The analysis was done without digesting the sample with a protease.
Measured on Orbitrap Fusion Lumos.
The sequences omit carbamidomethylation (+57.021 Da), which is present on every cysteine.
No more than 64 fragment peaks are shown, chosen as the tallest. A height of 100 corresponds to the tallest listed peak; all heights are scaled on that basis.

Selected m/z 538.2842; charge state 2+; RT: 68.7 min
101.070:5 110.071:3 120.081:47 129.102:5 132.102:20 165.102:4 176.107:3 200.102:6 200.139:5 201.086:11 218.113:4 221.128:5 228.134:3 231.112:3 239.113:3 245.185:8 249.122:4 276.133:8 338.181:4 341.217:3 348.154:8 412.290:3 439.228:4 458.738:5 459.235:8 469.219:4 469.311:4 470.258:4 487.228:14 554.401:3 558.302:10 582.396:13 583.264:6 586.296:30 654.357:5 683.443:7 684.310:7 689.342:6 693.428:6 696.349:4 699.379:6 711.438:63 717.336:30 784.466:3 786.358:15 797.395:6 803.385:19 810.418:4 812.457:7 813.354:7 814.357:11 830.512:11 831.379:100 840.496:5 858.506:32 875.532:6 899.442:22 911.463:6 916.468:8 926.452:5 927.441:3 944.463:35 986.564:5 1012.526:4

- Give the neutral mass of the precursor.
  (m/z − 1.00728) × 2 = 1074.554 Da.

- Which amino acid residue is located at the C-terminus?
  L/I, that is, leucine or isoleucine.

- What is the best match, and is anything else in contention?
  FTTHVMNLL 99%

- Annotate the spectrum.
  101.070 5 unknown
110.071 3 imm H
120.081 47 imm F
129.102 5 unknown
132.102 20 y1
165.102 4 unknown
176.107 3 unknown
200.102 6 unknown
200.139 5 int NL-CO
201.086 11 unknown
218.113 4 unknown
221.128 5 a2
228.134 3 int NL
231.112 3 b2-H2O
239.113 3 int TH
245.185 8 y2
249.122 4 b2
276.133 8 unknown
338.181 4 int THV
341.217 3 y3-H2O
348.154 8 unknown
412.290 3 unknown
439.228 4 int TTHV
458.738 5 unknown
459.235 8 a4
469.219 4 b4-H2O
469.311 4 unknown
470.258 4 unknown
487.228 14 b4
554.401 3 unknown
558.302 10 a5
582.396 13 unknown
583.264 6 unknown
586.296 30 b5
654.357 5 unknown
683.443 7 unknown
684.310 7 unknown
689.342 6 a6
693.428 6 unknown
696.349 4 unknown
699.379 6 unknown
711.438 63 unknown
717.336 30 b6
784.466 3 unknown
786.358 15 unknown
797.395 6 unknown
803.385 19 a7
810.418 4 y7-NH3
812.457 7 unknown
813.354 7 unknown
814.357 11 b7-NH3
830.512 11 unknown
831.379 100 b7
840.496 5 unknown
858.506 32 unknown
875.532 6 unknown
899.442 22 unknown
911.463 6 y8-NH3
916.468 8 a8
926.452 5 b8-H2O
927.441 3 b8-NH3
944.463 35 b8
986.564 5 unknown
1012.526 4 unknown
Likely interfering peptide: KLGLGLEFQA, 2+, precursor 538.31. Ions: y2 (218.113) | b4 (412.290) | b5 (469.311) | b6 (582.396) | b7 (711.438) | b8 (858.506) | b9 (986.564)